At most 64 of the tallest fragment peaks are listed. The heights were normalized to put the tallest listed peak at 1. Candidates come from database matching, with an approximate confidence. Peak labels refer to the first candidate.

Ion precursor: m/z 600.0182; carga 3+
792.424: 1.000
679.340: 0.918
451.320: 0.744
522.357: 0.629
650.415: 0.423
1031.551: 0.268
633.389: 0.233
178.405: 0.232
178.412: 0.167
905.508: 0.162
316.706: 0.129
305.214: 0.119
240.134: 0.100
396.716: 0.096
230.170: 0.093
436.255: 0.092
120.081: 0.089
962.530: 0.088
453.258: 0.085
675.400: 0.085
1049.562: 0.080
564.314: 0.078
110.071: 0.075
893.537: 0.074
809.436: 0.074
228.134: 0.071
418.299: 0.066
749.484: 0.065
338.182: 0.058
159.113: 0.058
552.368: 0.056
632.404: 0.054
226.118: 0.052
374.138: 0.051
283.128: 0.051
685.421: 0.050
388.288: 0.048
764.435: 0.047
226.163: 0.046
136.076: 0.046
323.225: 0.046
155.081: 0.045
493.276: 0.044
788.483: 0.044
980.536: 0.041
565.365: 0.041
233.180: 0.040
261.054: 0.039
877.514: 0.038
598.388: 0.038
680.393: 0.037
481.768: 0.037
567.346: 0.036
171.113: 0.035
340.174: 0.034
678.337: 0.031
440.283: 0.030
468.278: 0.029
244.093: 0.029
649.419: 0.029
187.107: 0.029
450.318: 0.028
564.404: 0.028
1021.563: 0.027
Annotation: 451.320 [y_1 +K(+304.21)], 226.163 [y_1²⁺], 522.357 [y_2 +A], 650.415 [y_3 +Q], 749.484 [y_4 +V], 893.537 [y_6 +GS], 436.255 [b_1 +(+304.21)-M], 493.276 [b_2 +G], 564.314 [b_3 +A], 679.340 [b_4 +D], 792.424 [b_5 +L], 905.508 [b_6 +L], 962.530 [b_7 +G], 1049.562 [b_8 +S], 632.404 [y_3-H2O], 633.389 [y_3-NH3], 1031.551 [b_8-H2O], 877.514 [a_6], 1021.563 [a_8], 159.113 [internal SV-CO], 171.113 [internal LG], 187.107 [internal SV], 228.134 [internal VQ], 244.093 [internal GAD], 305.214 [cleaved tag]
Peptide: (+304.21)-MGADLLGSVQAK(+304.21)
Assignment confidence: secure
Other contenders: nothing close
Mods: a TMTpro tag on the N-terminus and a TMTpro tag on K12; Theoretical neutral mass: 1797.0316 Da; Cleavages seen: 11 of 11; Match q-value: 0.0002; Measured neutral mass: 1797.033 Da; Order taken from the database: none

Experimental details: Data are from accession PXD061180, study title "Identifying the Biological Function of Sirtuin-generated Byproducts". Derived from Homo sapiens. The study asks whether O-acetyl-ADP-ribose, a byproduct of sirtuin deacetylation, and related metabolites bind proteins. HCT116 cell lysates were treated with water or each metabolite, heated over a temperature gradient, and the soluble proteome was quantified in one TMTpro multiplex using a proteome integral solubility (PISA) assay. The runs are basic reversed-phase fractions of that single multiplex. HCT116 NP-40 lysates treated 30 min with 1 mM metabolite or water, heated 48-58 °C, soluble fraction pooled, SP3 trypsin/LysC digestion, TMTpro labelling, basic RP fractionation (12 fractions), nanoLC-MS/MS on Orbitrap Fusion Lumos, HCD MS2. Experimental condition: strain: HCT116; material: cell lysate; extract: soluble fraction after 48-58 °C heat gradient; multiplexed treatments: water control, O-acetyl-ADP-ribose, ADP-ribose, nicotinamide, NAD, AMP (1 mM each). The peptides result from digestion with trypsin. Peptides were fragmented with HCD and the spectra were recorded on Orbitrap Fusion Lumos.